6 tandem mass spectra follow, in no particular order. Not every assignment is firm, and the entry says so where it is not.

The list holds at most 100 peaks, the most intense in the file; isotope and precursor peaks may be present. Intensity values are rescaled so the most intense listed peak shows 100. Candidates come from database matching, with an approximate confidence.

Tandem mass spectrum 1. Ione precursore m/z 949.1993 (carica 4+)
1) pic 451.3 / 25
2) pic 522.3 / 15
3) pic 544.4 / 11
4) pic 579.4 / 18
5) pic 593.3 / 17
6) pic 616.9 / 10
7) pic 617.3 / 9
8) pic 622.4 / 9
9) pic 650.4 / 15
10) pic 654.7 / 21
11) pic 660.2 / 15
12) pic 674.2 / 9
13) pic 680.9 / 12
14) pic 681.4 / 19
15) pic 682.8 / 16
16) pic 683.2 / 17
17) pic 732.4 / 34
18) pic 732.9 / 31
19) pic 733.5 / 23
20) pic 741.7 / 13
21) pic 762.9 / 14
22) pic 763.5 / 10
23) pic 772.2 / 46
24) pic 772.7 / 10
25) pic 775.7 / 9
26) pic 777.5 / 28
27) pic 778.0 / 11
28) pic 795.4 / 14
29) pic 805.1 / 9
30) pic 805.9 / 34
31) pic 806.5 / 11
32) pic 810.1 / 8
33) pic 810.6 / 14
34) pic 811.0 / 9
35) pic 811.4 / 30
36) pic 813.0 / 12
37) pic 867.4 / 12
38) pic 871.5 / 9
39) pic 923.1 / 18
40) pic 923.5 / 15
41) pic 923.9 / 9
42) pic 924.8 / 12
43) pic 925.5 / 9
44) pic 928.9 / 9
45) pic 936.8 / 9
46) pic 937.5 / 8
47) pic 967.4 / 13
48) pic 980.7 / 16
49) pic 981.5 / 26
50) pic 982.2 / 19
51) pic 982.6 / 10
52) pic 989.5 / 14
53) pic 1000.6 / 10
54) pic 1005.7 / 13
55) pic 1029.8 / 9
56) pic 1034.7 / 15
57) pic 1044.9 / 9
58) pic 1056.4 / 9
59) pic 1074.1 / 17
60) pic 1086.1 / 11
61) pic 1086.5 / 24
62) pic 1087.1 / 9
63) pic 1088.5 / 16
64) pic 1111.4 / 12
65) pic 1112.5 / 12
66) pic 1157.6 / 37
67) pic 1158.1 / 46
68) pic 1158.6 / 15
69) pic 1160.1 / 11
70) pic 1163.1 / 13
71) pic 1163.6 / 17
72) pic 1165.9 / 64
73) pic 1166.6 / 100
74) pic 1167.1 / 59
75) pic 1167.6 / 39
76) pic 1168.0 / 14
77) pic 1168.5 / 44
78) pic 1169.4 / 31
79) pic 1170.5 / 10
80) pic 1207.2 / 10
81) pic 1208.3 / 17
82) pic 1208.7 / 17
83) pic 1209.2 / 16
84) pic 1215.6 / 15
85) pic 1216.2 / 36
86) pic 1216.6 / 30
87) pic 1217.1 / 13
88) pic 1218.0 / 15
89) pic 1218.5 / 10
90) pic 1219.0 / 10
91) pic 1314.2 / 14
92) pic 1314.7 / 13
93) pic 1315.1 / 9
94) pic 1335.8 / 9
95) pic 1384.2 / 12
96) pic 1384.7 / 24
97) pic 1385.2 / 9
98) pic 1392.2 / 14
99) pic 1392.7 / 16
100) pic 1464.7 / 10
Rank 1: [TMTpro]-DSC[Carbamidomethyl]QGDSGGPVVC[Carbamidomethyl]N[Deamidated]GQLQGIVSWGYGC[Carbamidomethyl]AQK[TMTpro] [likely]; alternatively [TMTpro]-DSC[Carbamidomethyl]QGDSGGPVVC[Carbamidomethyl]NGQLQ[Deamidated]GIVSWGYGC[Carbamidomethyl]AQK[TMTpro] [unlikely]; alternatively [TMTpro]-DSC[Carbamidomethyl]QGDSGGPVVC[Carbamidomethyl]NGQ[Deamidated]LQGIVSWGYGC[Carbamidomethyl]AQK[TMTpro] [unlikely]
Fragment matches (first sequence): 451.3 is y1, 579.4 is y2, 650.4 is y3, 810.6 is y4, 867.4 is y5, 1086.1 is y17 2+, 1165.9 is y18 2+, 1215.6 is y19 2+, 795.4 is b4, 967.4 is b6, 1168.5 is b9, 732.4 is b12 2+, 1169.4 is b9 M+1

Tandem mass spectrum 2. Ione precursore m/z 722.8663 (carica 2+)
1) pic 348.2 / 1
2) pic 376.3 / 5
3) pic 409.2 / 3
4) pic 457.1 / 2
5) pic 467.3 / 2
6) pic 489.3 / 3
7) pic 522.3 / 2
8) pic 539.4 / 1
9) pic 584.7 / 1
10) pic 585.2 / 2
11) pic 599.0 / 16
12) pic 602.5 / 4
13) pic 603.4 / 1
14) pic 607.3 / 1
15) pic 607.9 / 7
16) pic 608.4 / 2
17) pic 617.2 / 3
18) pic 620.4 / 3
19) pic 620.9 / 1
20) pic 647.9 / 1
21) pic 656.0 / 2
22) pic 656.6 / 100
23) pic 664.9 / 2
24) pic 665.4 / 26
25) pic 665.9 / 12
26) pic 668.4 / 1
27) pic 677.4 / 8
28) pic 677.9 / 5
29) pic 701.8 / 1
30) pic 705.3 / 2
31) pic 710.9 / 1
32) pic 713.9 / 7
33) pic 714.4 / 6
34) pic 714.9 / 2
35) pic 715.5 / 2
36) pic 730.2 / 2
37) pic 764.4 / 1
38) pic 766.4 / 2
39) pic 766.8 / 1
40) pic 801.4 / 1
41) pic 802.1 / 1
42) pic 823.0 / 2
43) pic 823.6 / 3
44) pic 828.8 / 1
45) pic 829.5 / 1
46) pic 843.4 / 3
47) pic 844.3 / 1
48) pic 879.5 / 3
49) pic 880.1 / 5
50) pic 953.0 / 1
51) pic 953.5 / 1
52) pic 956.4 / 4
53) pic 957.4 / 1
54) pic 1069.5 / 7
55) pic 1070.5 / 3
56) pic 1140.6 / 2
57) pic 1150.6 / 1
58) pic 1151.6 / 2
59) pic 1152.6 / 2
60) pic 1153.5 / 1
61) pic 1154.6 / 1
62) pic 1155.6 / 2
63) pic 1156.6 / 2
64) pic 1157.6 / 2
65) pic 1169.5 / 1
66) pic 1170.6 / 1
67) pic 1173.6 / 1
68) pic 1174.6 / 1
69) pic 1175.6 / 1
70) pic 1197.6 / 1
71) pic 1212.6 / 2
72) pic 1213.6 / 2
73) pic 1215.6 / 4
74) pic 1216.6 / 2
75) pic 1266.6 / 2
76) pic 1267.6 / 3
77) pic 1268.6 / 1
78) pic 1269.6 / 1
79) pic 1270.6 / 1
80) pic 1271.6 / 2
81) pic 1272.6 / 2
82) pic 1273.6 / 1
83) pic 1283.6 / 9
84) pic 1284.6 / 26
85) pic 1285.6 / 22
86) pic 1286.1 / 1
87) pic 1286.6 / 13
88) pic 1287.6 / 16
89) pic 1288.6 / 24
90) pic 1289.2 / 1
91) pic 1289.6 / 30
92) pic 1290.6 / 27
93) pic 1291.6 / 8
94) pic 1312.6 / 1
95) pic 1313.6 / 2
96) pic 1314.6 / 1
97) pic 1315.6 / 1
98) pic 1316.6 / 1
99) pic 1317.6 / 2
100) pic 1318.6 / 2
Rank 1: [TMTpro]-ALLLLC[Carbamidomethyl]GEDD and a sodium ion in place of a proton (+21.982 Da), position not fixed by the fragments [possible]
Fragment matches: 617.2 is y5, 843.4 is y7, 956.4 is y8, 1069.5 is y9, 376.3 is b1, 489.3 is b2, 602.5 is b3, 1289.6 is b9, 713.9 is precursor-H2O 2+, 603.4 is b3 M+1, 844.3 is y7 M+1, 957.4 is y8 M+1, 1070.5 is y9 M+1, 1290.6 is b9 M+1

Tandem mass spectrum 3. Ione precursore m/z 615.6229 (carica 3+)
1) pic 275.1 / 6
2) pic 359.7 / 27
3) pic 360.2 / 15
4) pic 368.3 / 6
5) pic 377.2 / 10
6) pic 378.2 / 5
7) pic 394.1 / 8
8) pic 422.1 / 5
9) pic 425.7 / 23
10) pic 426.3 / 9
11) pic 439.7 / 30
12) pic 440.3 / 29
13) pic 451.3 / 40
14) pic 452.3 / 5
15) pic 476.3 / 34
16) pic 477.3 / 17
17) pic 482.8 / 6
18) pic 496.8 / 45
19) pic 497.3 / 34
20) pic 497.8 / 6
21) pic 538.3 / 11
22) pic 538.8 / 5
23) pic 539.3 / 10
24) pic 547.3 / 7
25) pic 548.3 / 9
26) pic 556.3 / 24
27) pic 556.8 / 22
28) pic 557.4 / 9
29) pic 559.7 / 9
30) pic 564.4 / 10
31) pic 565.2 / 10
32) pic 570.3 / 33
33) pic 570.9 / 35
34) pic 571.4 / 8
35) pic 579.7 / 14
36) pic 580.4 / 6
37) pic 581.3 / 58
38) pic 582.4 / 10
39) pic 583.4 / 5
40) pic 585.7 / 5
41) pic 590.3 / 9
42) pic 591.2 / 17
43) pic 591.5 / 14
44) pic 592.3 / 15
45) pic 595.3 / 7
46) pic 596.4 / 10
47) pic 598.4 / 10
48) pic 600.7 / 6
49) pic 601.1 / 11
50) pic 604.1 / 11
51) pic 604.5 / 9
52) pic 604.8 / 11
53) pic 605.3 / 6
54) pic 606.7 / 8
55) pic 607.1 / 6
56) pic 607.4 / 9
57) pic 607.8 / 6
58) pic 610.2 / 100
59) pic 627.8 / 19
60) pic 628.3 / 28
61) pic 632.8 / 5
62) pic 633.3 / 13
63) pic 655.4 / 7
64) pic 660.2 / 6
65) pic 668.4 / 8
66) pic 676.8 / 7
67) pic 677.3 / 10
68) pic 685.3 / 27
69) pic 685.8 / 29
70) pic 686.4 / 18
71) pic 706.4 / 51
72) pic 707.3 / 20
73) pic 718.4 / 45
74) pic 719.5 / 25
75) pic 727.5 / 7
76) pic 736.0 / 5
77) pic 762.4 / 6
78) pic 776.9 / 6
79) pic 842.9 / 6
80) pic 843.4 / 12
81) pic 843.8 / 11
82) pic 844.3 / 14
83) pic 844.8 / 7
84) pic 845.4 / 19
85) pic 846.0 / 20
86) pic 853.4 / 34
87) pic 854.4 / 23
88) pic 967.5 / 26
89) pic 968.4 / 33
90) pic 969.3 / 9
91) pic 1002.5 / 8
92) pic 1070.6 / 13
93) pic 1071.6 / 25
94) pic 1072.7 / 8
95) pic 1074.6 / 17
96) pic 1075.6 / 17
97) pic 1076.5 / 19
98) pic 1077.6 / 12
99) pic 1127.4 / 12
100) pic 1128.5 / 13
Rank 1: [TMTpro]-FEHC[Carbamidomethyl]NFN[Deamidated]DVTTR [confident]
Mods: a TMTpro tag on the N-terminus, carbamidomethylation on C4 and deamidation on N7
Chemical formula: C73[13C]7H118N20[15N]2O26S
Precursor error: -0.8 ppm
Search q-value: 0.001
Protein: CD59 glycoprotein (CD59, P13987)
Position in protein: 67-78
Order not shown by the fragments: F1-E2, T10-R12
Fragment matches: 377.2 is y3, 476.3 is y4, 591.2 is y5, 706.4 is y6, 853.4 is y7, 967.5 is y8, 1127.4 is y9, 564.4 is y9 2+, 633.3 is y10 2+, 581.3 is b2, 718.4 is b3, 359.7 is b3 2+, 439.7 is b4 2+, 496.8 is b5 2+, 570.3 is b6 2+, 627.8 is b7 2+, 685.8 is b8 2+, 582.4 is b2 M+1, 707.3 is y6 M+1, 719.5 is b3 M+1, 854.4 is y7 M+1

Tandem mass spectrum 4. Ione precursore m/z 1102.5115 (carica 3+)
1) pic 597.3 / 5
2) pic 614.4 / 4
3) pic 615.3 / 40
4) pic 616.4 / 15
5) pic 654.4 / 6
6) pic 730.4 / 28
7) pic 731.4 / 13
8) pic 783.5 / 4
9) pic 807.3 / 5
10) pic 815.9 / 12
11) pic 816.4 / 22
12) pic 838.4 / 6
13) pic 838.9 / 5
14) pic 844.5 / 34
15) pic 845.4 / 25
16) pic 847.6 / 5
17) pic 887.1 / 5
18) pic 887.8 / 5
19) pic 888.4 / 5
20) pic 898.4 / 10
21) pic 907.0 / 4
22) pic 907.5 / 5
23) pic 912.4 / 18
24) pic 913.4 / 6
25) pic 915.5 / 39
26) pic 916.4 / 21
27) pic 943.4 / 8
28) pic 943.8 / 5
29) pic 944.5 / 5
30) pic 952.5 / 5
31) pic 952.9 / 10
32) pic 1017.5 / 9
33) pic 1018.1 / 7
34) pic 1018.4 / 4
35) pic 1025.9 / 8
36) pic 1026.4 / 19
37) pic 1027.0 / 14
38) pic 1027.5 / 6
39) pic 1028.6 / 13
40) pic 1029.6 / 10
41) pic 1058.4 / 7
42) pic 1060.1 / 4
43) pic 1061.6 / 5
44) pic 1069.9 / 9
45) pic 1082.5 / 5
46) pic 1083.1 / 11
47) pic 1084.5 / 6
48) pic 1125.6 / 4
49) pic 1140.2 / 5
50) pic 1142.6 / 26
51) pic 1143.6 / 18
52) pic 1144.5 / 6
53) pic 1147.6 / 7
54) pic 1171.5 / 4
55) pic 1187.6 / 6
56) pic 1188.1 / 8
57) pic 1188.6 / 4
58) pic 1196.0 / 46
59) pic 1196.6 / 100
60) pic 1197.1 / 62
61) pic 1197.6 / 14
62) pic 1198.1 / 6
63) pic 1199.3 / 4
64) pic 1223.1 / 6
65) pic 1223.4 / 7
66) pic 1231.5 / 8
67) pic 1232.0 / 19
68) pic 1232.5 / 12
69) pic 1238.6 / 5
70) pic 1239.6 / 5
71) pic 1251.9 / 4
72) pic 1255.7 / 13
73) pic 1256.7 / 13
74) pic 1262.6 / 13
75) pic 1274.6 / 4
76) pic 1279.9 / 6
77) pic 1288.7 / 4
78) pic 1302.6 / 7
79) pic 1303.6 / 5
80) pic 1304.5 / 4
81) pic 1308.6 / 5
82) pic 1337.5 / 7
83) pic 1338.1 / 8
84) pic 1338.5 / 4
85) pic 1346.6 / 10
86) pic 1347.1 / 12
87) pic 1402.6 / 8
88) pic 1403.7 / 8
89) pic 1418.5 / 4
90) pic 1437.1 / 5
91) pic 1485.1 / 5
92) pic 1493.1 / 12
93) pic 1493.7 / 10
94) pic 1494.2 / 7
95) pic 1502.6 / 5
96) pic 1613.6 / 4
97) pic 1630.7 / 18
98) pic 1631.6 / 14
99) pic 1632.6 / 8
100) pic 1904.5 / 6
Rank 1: [TMTpro]-SDFEEN[Deamidated]GSMDNVC[Carbamidomethyl]LFLNLANDPTIER [confident]
Mods: a TMTpro tag on the N-terminus, deamidation on N6 and carbamidomethylation on C13
Chemical formula: C134[13C]7H218N34[15N]2O51S2
Precursor error: -1.9 ppm
Protein: V-type proton ATPase subunit B, brain isoform (ATP6V1B2, P21281)
Position in protein: 246-271
Order not shown by the fragments: S1-F3, N6-G7, D10-V12, C13-L14, P22-R26
Fragment matches: 615.3 is y5, 730.4 is y6, 844.5 is y7, 915.5 is y8, 1028.6 is y9, 1142.6 is y10, 1255.7 is y11, 838.4 is y14 2+, 654.4 is b3, 783.5 is b4, 912.4 is b5, 1084.5 is b7, 1171.5 is b8, 1302.6 is b9, 1630.7 is b12, 815.9 is b12 2+, 952.9 is b14 2+, 1026.4 is b15 2+, 1082.5 is b16 2+, 1196.0 is b18 2+, 1232.0 is b19 2+, 1288.7 is b20 2+, 1346.6 is b21 2+, 898.4 is y8-NH3, 1125.6 is y10-NH3, 1238.6 is y11-NH3, 943.4 is b14-H2O 2+, 616.4 is y5 M+1, 731.4 is y6 M+1, 913.4 is b5 M+1, 916.4 is y8 M+1, 1029.6 is y9 M+1, 1143.6 is y10 M+1, 1239.6 is y11-NH3 M+1, 1256.7 is y11 M+1, 1303.6 is b9 M+1, 1631.6 is b12 M+1

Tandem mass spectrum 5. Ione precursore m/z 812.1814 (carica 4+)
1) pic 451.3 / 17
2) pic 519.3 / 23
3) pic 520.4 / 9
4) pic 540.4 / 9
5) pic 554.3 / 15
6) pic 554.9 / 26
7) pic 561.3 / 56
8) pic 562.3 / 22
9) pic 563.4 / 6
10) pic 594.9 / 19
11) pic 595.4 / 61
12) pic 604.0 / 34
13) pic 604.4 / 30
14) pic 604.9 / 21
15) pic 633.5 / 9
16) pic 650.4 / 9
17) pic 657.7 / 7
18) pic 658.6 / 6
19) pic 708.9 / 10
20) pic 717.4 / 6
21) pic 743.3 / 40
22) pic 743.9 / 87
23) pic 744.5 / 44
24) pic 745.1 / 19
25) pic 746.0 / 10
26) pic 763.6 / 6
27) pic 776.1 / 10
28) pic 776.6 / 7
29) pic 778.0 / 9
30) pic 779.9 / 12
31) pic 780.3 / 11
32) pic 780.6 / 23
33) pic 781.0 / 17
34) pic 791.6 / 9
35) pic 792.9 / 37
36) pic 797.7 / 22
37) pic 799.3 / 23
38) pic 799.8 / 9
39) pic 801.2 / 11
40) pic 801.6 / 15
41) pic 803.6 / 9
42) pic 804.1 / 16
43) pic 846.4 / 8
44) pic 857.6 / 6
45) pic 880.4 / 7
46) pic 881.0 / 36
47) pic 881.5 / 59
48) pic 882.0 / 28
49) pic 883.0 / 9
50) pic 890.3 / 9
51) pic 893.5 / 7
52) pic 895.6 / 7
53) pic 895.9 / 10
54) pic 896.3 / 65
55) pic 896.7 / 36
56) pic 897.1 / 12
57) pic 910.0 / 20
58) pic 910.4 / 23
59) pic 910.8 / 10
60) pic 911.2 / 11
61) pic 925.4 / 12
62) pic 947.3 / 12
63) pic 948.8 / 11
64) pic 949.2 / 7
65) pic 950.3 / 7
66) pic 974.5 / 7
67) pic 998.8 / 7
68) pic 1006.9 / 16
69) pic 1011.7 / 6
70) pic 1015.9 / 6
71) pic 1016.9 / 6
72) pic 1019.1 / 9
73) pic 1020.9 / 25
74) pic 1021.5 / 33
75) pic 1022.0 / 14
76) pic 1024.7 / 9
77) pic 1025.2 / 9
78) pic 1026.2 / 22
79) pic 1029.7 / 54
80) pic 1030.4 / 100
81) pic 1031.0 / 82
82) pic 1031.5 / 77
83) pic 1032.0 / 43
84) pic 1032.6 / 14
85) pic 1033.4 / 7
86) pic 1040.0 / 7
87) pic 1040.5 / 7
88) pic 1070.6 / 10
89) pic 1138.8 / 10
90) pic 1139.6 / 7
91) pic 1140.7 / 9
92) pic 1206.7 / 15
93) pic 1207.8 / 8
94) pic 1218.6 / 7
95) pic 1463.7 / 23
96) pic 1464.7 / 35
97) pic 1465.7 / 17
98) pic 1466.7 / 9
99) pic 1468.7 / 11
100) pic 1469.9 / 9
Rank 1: [TMTpro]-VDK[TMTpro]GVVPLAGTDGETTTQGLDGLSER with a sodium ion in place of a proton (+21.982 Da) (unlocalised) [possible]
Fragment matches: 561.3 is y5, 650.4 is y12 2+, 743.3 is y14 2+, 801.2 is y15 2+, 1020.9 is y20 2+, 519.3 is b2, 1206.7 is b6, 604.0 is b6 2+, 744.5 is b9 2+, 881.5 is b12 2+, 1024.7 is b15 2+, 910.0 is y24 3+ or b13 2+, 520.4 is b2 M+1, 562.3 is y5 M+1, 1207.8 is b6 M+1

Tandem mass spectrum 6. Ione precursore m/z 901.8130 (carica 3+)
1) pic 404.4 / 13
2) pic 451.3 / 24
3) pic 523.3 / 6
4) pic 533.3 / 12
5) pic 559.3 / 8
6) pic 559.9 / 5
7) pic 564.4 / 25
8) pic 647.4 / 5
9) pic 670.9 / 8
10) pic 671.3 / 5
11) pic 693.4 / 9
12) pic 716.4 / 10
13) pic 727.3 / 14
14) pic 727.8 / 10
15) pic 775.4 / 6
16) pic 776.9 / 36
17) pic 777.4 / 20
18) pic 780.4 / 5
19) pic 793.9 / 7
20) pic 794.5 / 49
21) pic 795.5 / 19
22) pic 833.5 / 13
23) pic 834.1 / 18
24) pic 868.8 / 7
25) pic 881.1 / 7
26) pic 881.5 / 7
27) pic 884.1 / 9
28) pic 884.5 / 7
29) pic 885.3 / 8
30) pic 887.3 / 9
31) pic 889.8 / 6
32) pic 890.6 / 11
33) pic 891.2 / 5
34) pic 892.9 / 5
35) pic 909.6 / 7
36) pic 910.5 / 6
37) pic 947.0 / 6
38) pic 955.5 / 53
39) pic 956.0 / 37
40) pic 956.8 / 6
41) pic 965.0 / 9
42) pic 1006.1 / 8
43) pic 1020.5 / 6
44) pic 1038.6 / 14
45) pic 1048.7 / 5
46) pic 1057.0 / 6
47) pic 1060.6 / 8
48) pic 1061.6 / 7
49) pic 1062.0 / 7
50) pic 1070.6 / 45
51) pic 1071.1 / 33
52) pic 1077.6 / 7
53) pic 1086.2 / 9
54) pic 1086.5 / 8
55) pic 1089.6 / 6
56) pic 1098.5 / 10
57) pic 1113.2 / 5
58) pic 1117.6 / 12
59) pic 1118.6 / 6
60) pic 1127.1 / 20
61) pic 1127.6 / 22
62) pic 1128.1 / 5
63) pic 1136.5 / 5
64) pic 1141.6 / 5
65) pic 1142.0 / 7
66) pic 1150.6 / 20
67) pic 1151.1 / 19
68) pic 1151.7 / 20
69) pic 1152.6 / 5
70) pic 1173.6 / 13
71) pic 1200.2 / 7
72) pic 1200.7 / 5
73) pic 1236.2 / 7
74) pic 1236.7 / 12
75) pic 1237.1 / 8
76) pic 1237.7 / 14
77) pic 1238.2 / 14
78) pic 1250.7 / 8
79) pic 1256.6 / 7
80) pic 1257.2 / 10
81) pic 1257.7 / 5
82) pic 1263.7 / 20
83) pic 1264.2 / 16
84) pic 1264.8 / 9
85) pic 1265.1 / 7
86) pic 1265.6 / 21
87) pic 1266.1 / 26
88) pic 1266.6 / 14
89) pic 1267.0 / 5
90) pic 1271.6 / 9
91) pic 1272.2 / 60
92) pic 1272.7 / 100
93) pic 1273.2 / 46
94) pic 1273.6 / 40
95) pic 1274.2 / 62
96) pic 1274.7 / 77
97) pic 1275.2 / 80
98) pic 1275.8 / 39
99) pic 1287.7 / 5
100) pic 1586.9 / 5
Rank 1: [TMTpro]-VENQENVSNLVIEDTELK[TMTpro] with a sodium ion in place of a proton (+21.982 Da) (unlocalised) [probable]
Protein: Adenylyl cyclase-associated protein 1 (CAP1, Q01518)
Position in protein: 331-348
Fragment matches: 451.3 is y1, 564.4 is y2, 794.5 is y4, 1060.6 is y6, 1173.6 is y7, 1272.7 is y8, 1586.9 is y11, 793.9 is y11 2+, 965.0 is y14 2+, 1086.2 is y16 2+, 1150.6 is y17 2+, 404.4 is b1, 533.3 is b2, 647.4 is b3, 775.4 is b4, 1117.6 is b7, 559.3 is b7 2+, 716.4 is b10 2+, 955.5 is b14 2+, 1006.1 is b15 2+, 1070.6 is b16 2+, 1127.1 is b17 2+, 777.4 is y4-NH3, 1141.6 is y17-H2O 2+, 1089.6 is a7, 693.4 is y9 2+ or y3, 795.5 is y4 M+1, 1118.6 is b7 M+1

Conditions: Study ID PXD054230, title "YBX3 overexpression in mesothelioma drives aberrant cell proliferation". Source species: Homo sapiens. The study examines changes in RNA-binding proteins in malignant pleural mesothelioma using orthogonal organic phase separation (OOPS). Interfaces (RNA-bound proteins) and inputs (total proteome) of three patient-derived mesothelioma cell lines and healthy primary control cells grown under standard conditions were TMT-multiplexed and analysed, with each deposited result covering all cell lines. The peptides come from proteins digested with trypsin. Instrument: Orbitrap Fusion Lumos (fragmentation by CID). Fragments were measured at unit resolution, so match them within 0.5 m/z.